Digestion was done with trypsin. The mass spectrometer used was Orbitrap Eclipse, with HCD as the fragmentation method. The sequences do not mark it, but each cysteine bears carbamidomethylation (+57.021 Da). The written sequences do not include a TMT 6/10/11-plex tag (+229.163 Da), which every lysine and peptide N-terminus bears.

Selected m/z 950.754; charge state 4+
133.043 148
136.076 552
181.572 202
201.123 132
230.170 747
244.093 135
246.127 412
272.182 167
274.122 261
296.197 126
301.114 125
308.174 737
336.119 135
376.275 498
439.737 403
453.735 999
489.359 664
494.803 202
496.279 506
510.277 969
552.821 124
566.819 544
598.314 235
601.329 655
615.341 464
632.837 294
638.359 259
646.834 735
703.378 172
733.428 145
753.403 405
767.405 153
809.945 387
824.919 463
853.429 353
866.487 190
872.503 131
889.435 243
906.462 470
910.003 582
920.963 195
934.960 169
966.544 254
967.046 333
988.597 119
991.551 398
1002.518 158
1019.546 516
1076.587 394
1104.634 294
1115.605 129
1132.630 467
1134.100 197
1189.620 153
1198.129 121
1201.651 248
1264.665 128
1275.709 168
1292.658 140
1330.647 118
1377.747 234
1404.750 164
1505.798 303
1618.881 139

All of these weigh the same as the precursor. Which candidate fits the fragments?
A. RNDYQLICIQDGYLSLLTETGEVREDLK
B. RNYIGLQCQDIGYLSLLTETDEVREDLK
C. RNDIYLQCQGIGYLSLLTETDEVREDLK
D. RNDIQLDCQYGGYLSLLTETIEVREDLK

A - RNDYQLICIQDGYLSLLTETGEVREDLK.

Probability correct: 0.99
Annotation: y1 376.275; y2 489.359; y4 733.428; y6 988.597; y6^2 494.803; y9 1275.709; y9^2 638.359; y10 1404.750; y11 1505.798; y11^2 753.403; y12 1618.881; y12^2 809.945; y13^2 866.487; y14^2 910.003; y15^2 966.544; y17^2 1076.587; y18^2 1134.100; y19^2 1198.129; b3 615.341; b3^2 308.174; b5 906.462; b5^2 453.735; b6 1019.546; b6^2 510.277; b7 1132.630; b7^2 566.819; b8 1292.658; b8^2 646.834; b9^2 703.378; b10^2 767.405; b11^2 824.919; b12^2 853.429; b13^2 934.960; y5-NH3 872.503; b3-NH3 598.314; b5-NH3 889.435; b6-NH3 1002.518; b7-NH3 1115.605; b18-H2O^2 1189.620; a6 991.551; a7 1104.634; a8 1264.665; internal LS 201.123; internal QD 244.093; internal IC-CO 246.127; internal IC 274.122; internal QDG 301.114; internal DGY 336.119; imm C(cam) 133.043; imm Y 136.076; tag ion 230.170; y15^2+i 967.046